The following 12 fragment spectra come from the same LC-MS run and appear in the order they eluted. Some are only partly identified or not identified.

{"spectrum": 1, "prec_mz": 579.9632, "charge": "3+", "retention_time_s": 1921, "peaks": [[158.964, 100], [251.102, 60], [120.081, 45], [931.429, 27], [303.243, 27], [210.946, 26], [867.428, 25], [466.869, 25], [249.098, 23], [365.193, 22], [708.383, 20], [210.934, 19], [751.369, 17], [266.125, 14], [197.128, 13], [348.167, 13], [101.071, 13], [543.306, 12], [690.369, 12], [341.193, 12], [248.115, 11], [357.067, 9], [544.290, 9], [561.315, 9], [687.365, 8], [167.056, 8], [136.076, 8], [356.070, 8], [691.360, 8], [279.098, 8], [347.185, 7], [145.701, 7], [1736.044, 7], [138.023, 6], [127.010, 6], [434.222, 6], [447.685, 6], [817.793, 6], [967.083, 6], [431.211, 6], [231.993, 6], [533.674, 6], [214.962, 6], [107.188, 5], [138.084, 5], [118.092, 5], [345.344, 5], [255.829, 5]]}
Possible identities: {"QHVPVFVSEQM(ox)VGHK": "fairly high, 90%"}
Annotation: a1 101.071, imm. F 120.081, b2-H2O 248.115, b2-NH3 249.098, b2 266.125, y3 341.193, b3-H2O 347.185, b3-NH3 348.167, b3 365.193, b5-H2O 543.306, b5-NH3 544.290, b5 561.315, b6-H2O 690.369, b6-NH3 691.360, b6 708.383, y8-CH4SO 867.428, y8 931.429

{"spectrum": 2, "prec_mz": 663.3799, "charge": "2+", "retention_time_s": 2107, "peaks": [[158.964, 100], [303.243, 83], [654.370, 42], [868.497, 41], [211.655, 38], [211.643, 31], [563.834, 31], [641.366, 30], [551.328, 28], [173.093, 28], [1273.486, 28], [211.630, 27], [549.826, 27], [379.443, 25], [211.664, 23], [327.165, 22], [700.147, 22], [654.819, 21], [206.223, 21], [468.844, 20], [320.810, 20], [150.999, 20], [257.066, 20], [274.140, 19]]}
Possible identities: {"TATALTLPERPR": "fairly high, 90%"}
Annotation: b2 173.093, b3 274.140, b4-H2O 327.165, y5 654.370, y7 868.497

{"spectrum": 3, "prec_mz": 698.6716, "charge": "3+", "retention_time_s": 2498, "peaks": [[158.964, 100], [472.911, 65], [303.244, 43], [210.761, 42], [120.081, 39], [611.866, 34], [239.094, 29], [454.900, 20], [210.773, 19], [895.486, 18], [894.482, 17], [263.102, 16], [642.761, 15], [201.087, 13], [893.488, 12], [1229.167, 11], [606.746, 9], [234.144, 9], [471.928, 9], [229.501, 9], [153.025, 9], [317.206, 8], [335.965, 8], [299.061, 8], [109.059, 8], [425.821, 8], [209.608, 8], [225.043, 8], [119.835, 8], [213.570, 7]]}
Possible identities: {"FDEM(ox)M(ox)ADAPNRLPLVQSK": "low, 60%"}
Annotation: imm. F 120.081, y2 234.144, b2 263.102, y11++ 611.866

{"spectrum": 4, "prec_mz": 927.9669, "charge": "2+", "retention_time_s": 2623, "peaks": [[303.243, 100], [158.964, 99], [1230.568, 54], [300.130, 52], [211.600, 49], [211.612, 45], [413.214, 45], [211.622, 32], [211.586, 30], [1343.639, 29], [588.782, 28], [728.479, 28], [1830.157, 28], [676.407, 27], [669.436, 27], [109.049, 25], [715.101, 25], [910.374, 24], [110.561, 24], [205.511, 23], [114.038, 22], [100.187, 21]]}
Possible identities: {"NGQIVIGSTYTQEM(ox)GLK": "fairly high, 90%"}
Annotation: b3 300.130, b4 413.214, y11 1230.568, y12 1343.639

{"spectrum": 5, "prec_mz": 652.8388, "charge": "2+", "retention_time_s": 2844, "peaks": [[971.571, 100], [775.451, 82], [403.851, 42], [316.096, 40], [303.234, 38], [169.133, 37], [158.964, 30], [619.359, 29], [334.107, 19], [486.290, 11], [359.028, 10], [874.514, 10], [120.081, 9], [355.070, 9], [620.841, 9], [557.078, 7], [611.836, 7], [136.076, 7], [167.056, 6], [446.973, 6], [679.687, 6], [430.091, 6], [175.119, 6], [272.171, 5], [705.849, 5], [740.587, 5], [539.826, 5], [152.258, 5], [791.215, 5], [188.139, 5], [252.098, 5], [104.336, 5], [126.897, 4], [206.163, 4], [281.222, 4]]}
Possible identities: {"EGM(ox)PVGVMVTLR": "fairly high, 90%"}
Annotation: y1 175.119, b3-H2O 316.096, b3 334.107, y9++ 486.290, y5 619.359, p-CH4SO++ 620.841, y7 775.451, y8 874.514, y9 971.571

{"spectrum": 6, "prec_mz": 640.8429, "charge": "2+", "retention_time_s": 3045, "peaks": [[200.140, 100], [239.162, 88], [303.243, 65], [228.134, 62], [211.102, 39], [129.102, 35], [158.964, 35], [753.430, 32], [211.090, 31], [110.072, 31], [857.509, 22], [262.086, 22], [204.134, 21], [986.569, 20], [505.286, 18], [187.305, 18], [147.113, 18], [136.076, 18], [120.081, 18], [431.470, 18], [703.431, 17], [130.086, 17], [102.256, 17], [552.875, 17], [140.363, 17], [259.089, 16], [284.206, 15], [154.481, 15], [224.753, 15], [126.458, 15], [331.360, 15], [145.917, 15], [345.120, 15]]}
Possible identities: {"NLYHLAFFAGK": "fairly high, 90%"}
Annotation: imm. H 110.072, imm. F 120.081, y1-H2O 129.102, y1-NH3 130.086, imm. Y 136.076, y1 147.113, a2 200.140, y2 204.134, b2 228.134, y7 753.430

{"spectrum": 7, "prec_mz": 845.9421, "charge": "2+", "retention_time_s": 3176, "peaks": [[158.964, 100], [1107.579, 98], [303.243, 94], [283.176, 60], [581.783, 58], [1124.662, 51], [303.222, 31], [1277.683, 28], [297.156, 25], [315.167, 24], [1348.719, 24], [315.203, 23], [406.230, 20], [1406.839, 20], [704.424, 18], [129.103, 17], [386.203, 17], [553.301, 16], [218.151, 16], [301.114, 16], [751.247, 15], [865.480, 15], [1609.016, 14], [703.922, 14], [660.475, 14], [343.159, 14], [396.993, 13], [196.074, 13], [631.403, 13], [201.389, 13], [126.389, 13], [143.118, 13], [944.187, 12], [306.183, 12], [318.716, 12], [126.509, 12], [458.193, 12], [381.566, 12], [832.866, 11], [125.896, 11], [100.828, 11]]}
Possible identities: {"GDGIAGIGGQAQLFTSAK": "fairly high, 90%"}
Annotation: y1-H2O 129.103, y2 218.151, a4 315.167, b4 343.159, y4 406.230, y5 553.301, y8 865.480, y11 1107.579, y13 1277.683, y14 1348.719

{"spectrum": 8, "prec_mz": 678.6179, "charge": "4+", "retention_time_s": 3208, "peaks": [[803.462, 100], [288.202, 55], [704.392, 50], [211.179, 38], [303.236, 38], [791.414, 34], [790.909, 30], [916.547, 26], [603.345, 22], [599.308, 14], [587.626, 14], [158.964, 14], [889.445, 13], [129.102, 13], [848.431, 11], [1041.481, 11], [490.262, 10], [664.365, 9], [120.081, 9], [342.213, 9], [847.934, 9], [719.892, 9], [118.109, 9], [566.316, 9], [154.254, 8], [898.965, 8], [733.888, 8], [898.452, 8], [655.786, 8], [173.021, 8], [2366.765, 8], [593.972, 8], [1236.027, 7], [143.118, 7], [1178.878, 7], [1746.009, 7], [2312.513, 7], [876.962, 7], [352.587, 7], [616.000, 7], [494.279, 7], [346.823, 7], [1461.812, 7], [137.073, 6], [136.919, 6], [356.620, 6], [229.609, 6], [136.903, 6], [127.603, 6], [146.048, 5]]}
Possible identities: {"KNVPSGVAHIQSTFNNTIVTISDIR": "fairly high, 90%"}
Annotation: imm. F 120.081, y2 288.202, b3 342.213, y4 490.262, b11++ 566.316, b17+++ 599.308, y5 603.345, y6 704.392, b14++ 733.888, b15++ 790.909, b15++ isotope 791.414, y7 803.462, b16++ 847.934, b16++ isotope 848.431, b17-H2O++ 889.445, b17++ 898.452, y8 916.547

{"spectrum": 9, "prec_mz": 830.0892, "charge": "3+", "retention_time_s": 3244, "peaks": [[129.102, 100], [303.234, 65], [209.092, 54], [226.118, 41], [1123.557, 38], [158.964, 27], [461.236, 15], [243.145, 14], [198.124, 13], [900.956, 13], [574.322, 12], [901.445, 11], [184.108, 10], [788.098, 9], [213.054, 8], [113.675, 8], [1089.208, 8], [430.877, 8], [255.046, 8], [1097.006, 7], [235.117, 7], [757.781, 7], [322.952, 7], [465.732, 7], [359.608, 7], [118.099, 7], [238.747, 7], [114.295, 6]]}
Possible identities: {"NKPTFTPHMDTGDFVIIINAEK": "low, 60%"}
Annotation: y1-H2O 129.102, b2-NH3 226.118, b2 243.145, y4 461.236, y5 574.322, b16++ 901.445, y20++ 1123.557

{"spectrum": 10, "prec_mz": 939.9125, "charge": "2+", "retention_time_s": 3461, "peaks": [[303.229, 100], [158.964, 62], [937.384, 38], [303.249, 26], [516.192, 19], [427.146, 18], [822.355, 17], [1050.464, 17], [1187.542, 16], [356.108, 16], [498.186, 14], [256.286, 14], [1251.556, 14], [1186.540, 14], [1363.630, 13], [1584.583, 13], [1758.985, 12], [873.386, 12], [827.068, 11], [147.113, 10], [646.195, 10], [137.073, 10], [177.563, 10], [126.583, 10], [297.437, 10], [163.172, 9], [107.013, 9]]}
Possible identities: {"EEDAAIEALDGAEWM(ox)GR": "fairly high, 90%"}
Annotation: b3-H2O 356.108, b4-H2O 427.146, b5-H2O 498.186, b5 516.192, y7 822.355, y8-CH4SO 873.386, y8 937.384, y9 1050.464, y11-CH4SO 1186.540, y11-CH4SO isotope 1187.542, y12 1363.630

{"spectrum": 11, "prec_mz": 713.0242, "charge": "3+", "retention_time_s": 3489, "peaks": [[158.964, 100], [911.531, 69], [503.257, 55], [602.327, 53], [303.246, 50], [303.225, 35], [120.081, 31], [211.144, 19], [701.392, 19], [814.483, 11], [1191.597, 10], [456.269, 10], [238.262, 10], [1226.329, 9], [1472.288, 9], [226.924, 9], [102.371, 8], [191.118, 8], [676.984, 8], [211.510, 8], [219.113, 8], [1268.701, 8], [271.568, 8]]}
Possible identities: {"AFSTYNEGENLPLVVGGVDR": "fairly high, 90%"}
Annotation: imm. F 120.081, a2 191.118, int. LP 211.144, b2 219.113, y9++ 456.269, y5 503.257, y6 602.327, y7 701.392, y8 814.483, y9 911.531

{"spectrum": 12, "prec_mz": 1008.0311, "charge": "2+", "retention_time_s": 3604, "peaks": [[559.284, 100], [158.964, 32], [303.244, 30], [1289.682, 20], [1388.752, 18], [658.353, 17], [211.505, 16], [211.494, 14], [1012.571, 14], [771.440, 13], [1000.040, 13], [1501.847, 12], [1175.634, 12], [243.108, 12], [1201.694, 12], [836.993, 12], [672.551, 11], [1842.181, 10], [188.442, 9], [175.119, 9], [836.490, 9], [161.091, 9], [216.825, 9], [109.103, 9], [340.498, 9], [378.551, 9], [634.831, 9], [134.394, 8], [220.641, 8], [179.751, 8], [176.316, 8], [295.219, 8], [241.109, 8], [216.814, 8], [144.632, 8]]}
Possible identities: {"NQAEALVNYQLLVPATDR": "high, 99%"}
Annotation: y1 175.119, b2 243.108, y5 559.284, y6 658.353, y7 771.440, y9 1012.571, y10 1175.634, y11 1289.682, y12 1388.752, y13 1501.847

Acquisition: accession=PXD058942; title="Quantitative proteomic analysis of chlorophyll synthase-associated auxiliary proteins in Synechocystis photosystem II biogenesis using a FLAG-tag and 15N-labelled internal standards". Origin (species): Synechocystis sp. PCC 6803. Cleaved with trypsin. The mass spectrometer used for acquisition was Q Exactive HF.